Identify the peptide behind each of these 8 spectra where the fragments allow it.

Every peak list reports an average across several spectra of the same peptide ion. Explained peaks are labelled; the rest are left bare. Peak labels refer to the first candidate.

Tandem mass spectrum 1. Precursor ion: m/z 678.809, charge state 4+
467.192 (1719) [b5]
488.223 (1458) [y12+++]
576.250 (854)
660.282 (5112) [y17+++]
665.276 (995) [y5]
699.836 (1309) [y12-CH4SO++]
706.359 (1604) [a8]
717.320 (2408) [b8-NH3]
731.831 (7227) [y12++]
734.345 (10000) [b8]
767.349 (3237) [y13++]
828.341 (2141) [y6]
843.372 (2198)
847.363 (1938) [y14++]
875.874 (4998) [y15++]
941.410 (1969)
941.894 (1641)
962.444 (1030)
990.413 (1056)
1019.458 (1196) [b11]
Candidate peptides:
* ANSGHPGLPMGC(+57.02)APMGHVLYDEVM(+15.99)R (prob. 0.90)

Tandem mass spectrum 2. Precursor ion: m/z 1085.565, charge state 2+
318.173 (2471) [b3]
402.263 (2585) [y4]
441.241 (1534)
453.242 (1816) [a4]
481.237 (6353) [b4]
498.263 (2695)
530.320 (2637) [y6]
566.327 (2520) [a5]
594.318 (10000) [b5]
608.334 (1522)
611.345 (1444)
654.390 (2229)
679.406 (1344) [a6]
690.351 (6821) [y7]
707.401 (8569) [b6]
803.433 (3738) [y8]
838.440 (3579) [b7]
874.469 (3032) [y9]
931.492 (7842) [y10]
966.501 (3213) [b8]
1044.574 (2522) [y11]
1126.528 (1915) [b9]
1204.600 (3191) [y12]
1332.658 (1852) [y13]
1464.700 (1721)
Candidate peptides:
* AVFYIIMQC(+57.02)LGAIC(+57.02)GAGVVK (prob. 0.99)

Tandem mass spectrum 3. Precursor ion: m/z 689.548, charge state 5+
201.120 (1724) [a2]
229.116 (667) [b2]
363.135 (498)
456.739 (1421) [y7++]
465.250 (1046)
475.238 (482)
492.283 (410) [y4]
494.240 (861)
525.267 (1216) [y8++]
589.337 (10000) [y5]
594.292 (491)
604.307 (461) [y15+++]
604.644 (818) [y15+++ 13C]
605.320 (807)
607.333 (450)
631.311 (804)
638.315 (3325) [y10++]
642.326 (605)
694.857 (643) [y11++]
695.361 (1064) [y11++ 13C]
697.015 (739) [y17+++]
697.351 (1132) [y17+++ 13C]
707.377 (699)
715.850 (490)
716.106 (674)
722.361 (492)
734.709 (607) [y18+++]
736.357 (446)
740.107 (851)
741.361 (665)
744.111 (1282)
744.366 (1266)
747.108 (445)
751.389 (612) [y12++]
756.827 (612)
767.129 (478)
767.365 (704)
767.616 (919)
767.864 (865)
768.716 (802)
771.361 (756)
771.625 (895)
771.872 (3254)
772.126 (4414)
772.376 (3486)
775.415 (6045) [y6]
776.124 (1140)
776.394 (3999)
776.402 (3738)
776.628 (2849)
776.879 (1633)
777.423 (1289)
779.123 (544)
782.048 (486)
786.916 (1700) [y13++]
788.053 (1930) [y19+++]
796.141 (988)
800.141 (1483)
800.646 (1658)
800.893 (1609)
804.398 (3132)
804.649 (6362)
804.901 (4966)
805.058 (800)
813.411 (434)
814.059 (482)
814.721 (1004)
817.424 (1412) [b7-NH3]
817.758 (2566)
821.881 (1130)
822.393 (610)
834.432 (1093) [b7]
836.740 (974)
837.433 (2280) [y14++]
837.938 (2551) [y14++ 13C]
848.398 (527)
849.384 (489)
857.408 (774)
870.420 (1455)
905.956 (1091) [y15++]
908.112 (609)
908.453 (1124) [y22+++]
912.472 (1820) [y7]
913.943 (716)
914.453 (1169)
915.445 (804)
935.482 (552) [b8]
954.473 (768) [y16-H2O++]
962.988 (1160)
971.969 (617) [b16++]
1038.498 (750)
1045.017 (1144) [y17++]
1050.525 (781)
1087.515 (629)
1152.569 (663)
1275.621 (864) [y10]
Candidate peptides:
* DLIQNHLTFC(+57.02)IYN(+0.98)HTALLPEHHWPIGFR (prob. 0.85)
* DLIQN(+0.98)HLTFC(+57.02)IYNHTALLPEHHWPIGFR (prob. 0.10)
Same sequence; the site is what is uncertain.

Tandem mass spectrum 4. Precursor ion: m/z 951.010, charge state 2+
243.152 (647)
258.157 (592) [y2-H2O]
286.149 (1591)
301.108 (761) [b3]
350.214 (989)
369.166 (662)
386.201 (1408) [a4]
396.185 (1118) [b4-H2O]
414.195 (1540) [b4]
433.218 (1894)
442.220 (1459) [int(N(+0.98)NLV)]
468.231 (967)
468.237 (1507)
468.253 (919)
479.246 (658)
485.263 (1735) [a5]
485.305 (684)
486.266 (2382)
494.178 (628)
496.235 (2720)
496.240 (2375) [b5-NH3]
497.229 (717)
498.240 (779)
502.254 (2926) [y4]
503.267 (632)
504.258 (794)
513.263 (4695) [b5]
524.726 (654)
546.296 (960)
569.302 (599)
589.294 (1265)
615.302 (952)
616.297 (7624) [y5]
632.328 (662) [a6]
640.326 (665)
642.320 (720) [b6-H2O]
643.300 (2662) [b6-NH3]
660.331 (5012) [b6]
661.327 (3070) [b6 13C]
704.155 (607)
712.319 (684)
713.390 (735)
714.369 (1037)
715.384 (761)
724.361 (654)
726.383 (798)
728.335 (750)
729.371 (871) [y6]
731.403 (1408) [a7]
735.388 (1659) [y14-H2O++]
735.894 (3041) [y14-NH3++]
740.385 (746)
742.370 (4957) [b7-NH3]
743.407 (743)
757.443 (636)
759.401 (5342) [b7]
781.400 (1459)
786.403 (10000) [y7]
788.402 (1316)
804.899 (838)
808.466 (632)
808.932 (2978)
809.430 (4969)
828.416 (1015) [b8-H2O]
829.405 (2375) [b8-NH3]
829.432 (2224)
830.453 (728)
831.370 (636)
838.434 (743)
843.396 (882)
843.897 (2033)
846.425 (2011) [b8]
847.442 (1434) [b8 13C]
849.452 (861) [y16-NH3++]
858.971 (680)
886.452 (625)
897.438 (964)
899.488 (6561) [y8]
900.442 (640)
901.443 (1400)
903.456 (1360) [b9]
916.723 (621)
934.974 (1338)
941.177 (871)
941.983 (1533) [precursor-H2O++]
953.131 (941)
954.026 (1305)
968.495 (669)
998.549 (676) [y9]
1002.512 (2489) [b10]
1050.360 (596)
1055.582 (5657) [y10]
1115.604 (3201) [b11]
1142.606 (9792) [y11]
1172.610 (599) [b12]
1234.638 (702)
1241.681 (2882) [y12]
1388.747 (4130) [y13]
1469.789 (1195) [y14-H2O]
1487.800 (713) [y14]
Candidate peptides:
* AN(+0.98)NLVFVSGVLGLNPETR (prob. 0.50)
* ANN(+0.98)LVFVSGVLGLNPETR (prob. 0.50)
Same sequence; the site is what is uncertain.

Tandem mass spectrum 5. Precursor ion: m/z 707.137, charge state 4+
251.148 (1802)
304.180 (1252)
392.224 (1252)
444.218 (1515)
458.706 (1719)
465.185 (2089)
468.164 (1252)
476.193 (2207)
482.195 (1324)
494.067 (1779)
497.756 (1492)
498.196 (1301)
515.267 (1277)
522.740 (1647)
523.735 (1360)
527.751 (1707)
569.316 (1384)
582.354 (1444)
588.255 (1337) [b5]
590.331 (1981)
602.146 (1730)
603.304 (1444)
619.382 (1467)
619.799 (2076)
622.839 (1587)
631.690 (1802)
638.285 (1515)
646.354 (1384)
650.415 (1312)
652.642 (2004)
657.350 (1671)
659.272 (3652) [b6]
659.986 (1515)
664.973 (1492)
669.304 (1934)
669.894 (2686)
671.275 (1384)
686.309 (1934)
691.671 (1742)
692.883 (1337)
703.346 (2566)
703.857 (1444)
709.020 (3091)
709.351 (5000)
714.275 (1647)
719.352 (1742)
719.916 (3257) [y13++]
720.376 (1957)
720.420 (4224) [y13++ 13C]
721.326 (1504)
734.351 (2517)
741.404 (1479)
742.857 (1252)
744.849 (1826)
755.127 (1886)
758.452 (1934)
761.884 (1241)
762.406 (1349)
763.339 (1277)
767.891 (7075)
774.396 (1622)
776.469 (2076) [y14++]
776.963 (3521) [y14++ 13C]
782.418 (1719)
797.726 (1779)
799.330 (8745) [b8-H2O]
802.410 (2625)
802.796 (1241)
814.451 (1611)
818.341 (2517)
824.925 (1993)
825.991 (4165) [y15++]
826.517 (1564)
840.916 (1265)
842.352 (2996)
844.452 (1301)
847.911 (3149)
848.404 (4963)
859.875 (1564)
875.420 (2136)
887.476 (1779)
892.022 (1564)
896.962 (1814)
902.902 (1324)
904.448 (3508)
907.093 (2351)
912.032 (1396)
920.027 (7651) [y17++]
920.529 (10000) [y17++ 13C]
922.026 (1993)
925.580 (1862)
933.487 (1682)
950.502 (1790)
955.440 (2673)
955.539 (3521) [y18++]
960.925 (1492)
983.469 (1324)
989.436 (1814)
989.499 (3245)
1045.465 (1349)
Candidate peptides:
* C(+57.02)ALQN(+0.98)AASVAGMVLTTQAIVVEKPKPK (prob. 0.75)
* C(+57.02)ALQ(+0.98)NAASVAGMVLTTQAIVVEKPKPK (prob. 0.15)
Same sequence; the site is what is uncertain.

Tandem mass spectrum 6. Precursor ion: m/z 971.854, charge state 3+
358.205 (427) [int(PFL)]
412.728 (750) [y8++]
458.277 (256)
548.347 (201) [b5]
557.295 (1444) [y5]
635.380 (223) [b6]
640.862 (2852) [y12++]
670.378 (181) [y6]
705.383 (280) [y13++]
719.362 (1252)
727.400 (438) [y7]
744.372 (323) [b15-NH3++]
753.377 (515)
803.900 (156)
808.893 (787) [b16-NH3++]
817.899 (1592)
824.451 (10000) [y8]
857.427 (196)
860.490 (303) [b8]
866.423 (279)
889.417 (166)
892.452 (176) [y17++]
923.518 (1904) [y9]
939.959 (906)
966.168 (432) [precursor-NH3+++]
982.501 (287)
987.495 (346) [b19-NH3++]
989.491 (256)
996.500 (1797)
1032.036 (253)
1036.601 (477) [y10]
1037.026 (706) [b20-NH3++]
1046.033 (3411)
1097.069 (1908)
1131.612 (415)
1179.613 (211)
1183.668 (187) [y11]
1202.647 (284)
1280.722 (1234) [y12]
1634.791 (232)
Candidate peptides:
* ALLLHSPQNGVASDTEPFLVPGLPDAVR (prob. 0.90)

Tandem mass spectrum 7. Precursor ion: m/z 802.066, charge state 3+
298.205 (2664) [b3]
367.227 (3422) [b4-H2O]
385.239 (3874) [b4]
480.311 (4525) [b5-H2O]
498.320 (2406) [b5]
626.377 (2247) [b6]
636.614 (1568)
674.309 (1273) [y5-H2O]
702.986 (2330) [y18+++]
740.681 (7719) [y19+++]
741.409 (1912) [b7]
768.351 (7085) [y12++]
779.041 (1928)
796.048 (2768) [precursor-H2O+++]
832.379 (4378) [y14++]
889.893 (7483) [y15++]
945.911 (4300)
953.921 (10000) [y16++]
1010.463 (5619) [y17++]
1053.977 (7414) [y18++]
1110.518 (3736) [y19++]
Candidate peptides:
* ALLSLQDGAPDTFHFVEDW(+15.99)VK (prob. 0.90)

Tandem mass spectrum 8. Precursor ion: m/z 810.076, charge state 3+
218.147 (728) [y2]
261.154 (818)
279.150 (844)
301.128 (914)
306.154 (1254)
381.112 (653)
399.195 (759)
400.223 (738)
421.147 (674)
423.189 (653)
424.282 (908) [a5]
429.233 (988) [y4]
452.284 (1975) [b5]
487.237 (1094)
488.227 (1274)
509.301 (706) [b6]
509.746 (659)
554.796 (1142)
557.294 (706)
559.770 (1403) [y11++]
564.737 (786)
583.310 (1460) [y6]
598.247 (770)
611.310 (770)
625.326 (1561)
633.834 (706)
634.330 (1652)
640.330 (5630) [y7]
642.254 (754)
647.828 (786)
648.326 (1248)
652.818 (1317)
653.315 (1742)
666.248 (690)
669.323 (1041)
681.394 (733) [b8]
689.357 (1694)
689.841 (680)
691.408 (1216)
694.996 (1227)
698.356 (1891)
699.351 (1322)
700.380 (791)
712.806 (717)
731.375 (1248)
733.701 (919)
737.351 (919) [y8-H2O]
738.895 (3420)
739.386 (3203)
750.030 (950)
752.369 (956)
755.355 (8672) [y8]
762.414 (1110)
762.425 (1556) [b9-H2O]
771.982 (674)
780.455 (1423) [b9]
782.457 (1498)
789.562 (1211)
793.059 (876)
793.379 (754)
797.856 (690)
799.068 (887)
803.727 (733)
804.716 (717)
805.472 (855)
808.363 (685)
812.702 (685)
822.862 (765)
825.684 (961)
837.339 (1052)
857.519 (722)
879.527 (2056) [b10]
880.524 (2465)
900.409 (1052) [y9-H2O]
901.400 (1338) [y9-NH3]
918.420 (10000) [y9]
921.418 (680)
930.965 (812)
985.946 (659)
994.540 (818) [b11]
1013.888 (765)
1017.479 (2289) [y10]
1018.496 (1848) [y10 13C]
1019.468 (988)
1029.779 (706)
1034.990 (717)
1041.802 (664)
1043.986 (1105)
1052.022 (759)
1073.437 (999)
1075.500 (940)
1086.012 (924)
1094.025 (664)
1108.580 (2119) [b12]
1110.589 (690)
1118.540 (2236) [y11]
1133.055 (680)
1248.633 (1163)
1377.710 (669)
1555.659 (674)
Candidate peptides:
* APIGIGATVVN(+0.98)NW(+15.99)TVYDGPGPNAK (prob. 0.70)
* APIGIGATVVNN(+0.98)W(+15.99)TVYDGPGPNAK (prob. 0.30)
Same sequence; the site is what is uncertain.

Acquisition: Sample from Zea mays. Fragmentation mode: CID.